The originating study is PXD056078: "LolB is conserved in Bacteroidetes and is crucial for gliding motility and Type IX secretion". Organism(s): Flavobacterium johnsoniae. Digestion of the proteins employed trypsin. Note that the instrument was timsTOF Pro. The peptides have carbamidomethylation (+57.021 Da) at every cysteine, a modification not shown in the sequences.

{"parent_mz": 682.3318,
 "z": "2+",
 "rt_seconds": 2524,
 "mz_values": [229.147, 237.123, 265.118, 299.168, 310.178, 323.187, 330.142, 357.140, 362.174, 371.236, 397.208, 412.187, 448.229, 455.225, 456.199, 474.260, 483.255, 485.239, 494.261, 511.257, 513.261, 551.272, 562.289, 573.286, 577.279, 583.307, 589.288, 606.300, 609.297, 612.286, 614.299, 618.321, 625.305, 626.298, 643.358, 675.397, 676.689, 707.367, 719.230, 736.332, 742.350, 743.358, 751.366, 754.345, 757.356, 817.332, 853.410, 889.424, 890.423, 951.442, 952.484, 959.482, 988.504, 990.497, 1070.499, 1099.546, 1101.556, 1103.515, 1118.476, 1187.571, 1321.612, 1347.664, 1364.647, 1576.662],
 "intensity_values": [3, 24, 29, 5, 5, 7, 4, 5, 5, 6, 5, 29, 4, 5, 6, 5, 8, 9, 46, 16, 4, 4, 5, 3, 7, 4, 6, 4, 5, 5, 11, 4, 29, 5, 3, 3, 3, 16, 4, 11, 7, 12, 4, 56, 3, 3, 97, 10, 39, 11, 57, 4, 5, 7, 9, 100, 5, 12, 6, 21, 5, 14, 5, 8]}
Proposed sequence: TYFVVEMPSYK
Conf.: secure
PTMs: none
Chemical formula: C65H94N12O18S
Precursor error: -2.9 ppm
Intensity explained: 59%
Bond coverage: 8 of 10
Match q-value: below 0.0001
Assigned peaks: a2 237.123; b2 265.118; y2 310.178; y3 397.208; b3 412.187; y4 494.261; b4 511.257; y5 625.305; y6-H2O 736.332; y6 754.345; y7 853.410; y8 952.484; y9 1099.546